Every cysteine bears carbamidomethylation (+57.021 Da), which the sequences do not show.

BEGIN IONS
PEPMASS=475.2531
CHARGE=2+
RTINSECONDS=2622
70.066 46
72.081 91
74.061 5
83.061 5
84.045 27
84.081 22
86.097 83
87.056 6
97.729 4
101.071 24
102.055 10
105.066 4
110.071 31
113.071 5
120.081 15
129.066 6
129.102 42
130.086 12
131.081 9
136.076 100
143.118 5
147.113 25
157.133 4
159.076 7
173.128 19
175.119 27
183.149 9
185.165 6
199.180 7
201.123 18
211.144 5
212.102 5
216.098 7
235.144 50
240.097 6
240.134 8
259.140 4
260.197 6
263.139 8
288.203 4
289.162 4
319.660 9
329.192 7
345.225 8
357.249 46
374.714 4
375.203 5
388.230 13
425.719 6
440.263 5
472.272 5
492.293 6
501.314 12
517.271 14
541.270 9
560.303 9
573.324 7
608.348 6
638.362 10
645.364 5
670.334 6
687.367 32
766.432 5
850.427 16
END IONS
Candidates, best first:
1. VYNTDPLK 99%
Molecular formula: C43H68N10O14 | Theoretical neutral mass: 948.4916 Da | Share of listed intensity explained: 62% | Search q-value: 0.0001 | Protein: WD repeat domain phosphoinositide-interacting protein 3 (Wdr45b, Q9CR39) | Observed mass: 948.492 Da
Matched peaks:
imm. P: 70.066
imm. V: 72.081
imm. T: 74.061
imm. K-17: 84.081
imm. L/I: 86.097
imm. N: 87.056
y1-18: 129.102
y1-17: 130.086
imm. Y: 136.076
y1: 147.113
internal PL-28: 183.149
internal PL: 211.144
internal NT: 216.098
a2: 235.144
y2: 260.197
b2: 263.139
y3: 357.249
y7^2: 425.719
y4: 472.272
y5: 573.324
y6-17: 670.334
y6: 687.367
y7: 850.427

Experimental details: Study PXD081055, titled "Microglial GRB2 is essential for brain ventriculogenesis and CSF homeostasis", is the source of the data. The specimen is from Mus musculus. Sample conditions: material: whole brain; genotype: wild type (Grb2 fl/fl control). Digestion of the proteins employed trypsin. MS instrument: Q Exactive Plus | fragmentation: HCD.